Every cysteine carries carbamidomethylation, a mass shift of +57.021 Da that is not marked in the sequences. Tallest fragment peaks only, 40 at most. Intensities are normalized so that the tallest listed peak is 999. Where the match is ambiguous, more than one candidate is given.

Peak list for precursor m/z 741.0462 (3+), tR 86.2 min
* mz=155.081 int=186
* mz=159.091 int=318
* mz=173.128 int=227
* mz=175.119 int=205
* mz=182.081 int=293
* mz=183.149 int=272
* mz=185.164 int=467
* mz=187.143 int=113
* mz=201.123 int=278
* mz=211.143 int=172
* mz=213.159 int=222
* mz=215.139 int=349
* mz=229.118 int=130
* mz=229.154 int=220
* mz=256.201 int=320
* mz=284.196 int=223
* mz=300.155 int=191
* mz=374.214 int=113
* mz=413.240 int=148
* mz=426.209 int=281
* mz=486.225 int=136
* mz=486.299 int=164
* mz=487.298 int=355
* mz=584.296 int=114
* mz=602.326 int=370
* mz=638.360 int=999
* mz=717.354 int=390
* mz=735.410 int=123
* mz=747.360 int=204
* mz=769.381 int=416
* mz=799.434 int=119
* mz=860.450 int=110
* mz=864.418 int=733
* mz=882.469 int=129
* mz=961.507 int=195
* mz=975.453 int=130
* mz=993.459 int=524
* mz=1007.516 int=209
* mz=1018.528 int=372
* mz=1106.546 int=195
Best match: VIGRPDPPEGPLEFDDIQAR, almost certain
Theoretical neutral mass: 2220.1175 Da
Precursor mass error: -0.3 ppm
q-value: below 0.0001
Source protein: Titin isoform X1 (ttn.2, A0AC58GHF7)
Organism: Danio rerio
Marked peaks:
155.081: int. GP
175.119: y1
183.149: int. PL-CO
185.164: a2
201.123: int. DI-CO
211.143: int. PL
213.159: b2
229.118: int. DI
374.214: y3
426.209: int. GRPD
487.298: y4
602.326: y5
638.360: b6
717.354: y6
735.410: b7
864.418: y7
961.507: b9
975.453: y8-H2O
993.459: y8
1018.528: b10
1106.546: y9

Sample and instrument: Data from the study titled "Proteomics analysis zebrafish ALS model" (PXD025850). The analysed material came from Danio rerio. The sample: material: whole larvae; time: 6 days post fertilization. Protease for the digest: trypsin. Acquisition instrument: Q Exactive.